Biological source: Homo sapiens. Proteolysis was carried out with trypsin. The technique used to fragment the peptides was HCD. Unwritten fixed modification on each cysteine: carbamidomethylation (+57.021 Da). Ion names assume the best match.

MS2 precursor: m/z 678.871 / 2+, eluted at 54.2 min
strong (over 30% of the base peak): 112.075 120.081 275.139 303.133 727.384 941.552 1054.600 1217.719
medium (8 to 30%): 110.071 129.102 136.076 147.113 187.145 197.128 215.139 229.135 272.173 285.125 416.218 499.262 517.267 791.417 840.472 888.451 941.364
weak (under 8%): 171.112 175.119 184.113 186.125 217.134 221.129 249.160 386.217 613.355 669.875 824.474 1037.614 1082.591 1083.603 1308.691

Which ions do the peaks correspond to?
a1	112.075
imm(Y)	136.076
y1	175.119
internal-IT-CO	187.145
internal-IT-H2O	197.128
internal-IT	215.139
y2	272.173
a2	275.139
b2-H2O	285.125
b2	303.133
y3	386.217
b3	416.218
b4-H2O	499.262
b4	517.267
y6	727.384
y7	840.472
y9	1054.600

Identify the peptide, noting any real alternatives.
{"(ac)-PYITINNLNPR": "99%"}